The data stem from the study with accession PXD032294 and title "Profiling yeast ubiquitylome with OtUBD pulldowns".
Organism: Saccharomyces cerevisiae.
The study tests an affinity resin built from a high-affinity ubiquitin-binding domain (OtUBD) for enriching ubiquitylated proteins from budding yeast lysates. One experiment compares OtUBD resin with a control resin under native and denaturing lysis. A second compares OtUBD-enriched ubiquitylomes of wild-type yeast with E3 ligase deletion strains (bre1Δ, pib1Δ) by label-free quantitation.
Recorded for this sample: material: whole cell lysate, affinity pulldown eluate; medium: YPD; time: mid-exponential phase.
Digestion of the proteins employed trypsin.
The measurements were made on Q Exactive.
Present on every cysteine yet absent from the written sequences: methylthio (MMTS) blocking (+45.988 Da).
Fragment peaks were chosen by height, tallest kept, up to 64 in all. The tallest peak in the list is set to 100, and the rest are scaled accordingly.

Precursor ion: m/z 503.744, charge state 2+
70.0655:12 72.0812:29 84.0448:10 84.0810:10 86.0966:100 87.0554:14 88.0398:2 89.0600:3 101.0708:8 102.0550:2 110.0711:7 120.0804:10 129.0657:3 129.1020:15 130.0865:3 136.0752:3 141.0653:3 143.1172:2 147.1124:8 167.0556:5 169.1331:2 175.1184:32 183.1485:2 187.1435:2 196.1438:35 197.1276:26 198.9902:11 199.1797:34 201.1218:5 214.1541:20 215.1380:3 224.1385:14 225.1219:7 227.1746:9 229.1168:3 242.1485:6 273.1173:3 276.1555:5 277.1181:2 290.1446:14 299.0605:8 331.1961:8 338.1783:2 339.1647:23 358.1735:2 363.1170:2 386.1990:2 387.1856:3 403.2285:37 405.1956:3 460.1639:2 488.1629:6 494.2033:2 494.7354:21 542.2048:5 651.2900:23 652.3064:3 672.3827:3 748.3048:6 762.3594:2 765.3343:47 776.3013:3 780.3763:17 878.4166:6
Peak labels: Imm-V at 72.0812 | Imm-Q-NH3 at 84.0448 | Imm-L/I at 86.0966 | Imm-N at 87.0554 | Imm-D at 88.0398 | a1 at 101.0708 | y1 at 175.1184 | int(ID-CO) at 201.1218 | a2 at 214.1541 | b2-H2O at 224.1385 | b2-NH3 at 225.1219 | int(ID) at 229.1168 | b2 at 242.1485 | y2-NH3 at 273.1173 | y2 at 290.1446 | b3-H2O at 338.1783 | b3-NH3 at 339.1647 | y3-NH3 at 386.1990 | y3 at 403.2285 | b4-NH3 at 488.1629 | p-H2O²⁺ at 494.7354 | y5 at 651.2900 | y6-NH3 at 748.3048 | y6 at 765.3343 | y7 at 878.4166
Candidate: QLNCVIDR, 0.99
Formula: C40H71N13O13S2 | Theoretical neutral mass: 1005.4736 Da | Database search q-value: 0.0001 | Taxon: Saccharomyces cerevisiae | Precursor neutral mass: 1005.473 Da